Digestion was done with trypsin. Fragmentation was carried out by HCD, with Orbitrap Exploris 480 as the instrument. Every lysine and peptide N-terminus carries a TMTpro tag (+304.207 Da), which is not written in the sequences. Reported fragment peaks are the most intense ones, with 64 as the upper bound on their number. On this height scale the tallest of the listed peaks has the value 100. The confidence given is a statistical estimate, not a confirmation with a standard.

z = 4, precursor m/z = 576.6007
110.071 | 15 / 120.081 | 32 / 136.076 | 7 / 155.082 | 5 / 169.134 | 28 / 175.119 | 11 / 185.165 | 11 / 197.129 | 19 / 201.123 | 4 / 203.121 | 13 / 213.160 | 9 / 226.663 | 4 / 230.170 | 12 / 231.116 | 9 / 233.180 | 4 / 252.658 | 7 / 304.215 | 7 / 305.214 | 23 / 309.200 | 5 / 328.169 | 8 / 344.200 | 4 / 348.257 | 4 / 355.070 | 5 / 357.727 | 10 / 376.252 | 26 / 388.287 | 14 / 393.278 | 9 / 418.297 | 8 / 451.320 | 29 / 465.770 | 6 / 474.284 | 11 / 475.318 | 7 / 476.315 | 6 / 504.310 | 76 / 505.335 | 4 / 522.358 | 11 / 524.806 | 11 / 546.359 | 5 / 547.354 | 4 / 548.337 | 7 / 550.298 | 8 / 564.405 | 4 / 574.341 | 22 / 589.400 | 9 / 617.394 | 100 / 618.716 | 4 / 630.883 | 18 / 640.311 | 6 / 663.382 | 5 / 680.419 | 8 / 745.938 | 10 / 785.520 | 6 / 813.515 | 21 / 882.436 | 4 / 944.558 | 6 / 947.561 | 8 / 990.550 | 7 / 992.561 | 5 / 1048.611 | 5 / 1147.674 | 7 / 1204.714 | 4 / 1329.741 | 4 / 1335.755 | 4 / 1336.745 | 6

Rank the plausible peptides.
AQLPVMVIVTPQDRK - 99%

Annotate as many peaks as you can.
451.320 y1 | 304.215 y2²⁺ | 947.561 y5 | 474.284 y5²⁺ | 1048.611 y6 | 524.806 y6²⁺ | 1147.674 y7 | 574.341 y7²⁺ | 630.883 y8²⁺ | 680.419 y9²⁺ | 745.938 y10²⁺ | 376.252 b1 | 504.310 b2 | 617.394 b3 | 813.515 b5 | 944.558 b6 | 465.770 y5-NH3²⁺ | 348.257 a1 | 476.315 a2 | 589.400 a3 | 785.520 a5 | 169.134 int. PV-CO | 185.165 int. VI-CO | 197.129 int. PV | 201.123 int. VT | 203.121 int. VM-CO | 213.160 int. VI | 231.116 int. VM | 328.169 int. PVM | 344.200 int. MVI | 305.214 tag ion

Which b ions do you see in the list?
b1, b2, b3, b5 and b6.

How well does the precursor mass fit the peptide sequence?
The m/z calculates to 576.5996, so the error is +1.9 ppm.

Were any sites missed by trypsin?
1 in total, after R14.